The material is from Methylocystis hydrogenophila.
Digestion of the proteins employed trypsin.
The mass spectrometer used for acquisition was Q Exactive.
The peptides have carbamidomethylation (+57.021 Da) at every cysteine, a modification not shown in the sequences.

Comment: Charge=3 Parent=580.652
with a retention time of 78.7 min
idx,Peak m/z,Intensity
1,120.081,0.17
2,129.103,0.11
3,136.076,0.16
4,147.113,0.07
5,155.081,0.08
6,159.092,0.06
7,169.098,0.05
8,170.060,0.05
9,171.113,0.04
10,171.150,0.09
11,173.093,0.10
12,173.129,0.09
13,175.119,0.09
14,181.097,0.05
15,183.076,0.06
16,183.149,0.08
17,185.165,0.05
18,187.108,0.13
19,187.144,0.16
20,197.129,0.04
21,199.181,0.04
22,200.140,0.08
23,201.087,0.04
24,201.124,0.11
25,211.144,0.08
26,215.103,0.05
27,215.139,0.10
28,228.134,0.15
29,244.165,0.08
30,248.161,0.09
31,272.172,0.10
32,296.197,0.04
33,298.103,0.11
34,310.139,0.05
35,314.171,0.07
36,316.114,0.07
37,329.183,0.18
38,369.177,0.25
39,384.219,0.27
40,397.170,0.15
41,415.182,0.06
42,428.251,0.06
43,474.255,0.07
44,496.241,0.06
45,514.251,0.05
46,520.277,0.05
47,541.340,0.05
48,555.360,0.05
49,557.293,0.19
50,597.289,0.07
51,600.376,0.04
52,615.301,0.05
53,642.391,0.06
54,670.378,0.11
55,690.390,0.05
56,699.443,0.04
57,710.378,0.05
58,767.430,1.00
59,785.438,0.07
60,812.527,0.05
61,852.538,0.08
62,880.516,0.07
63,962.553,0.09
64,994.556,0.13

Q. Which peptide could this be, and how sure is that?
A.
- EADVVTLNLPLTPETK (confidence 99%)

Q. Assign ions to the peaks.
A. y1-H2O at 129.103 | y1 at 147.113 | a2 at 173.093 | internal VT-CO at 173.129 | b2-H2O at 183.076 | internal LP-CO at 183.149 | internal DV-CO at 187.108 | internal TL-CO at 187.144 | internal TL-H2O at 197.129 | internal LN-CO at 200.140 | b2 at 201.087 | internal VT at 201.124 | internal LP at 211.144 | internal DV at 215.103 | internal TL at 215.139 | internal LN at 228.134 | y2 at 248.161 | b3-H2O at 298.103 | internal DVV at 314.171 | b3 at 316.114 | internal TLN at 329.183 | y7-H2O++ at 384.219 | b4-H2O at 397.170 | b4 at 415.182 | internal VTLN at 428.251 | y4 at 474.255 | b5-H2O at 496.241 | b5 at 514.251 | y5-H2O at 557.293 | b6-H2O at 597.289 | b6 at 615.301 | y6-H2O at 670.378 | b7-H2O at 710.378 | y7-H2O at 767.430 | y7 at 785.438 | y8-H2O at 880.516 | y9-H2O at 994.556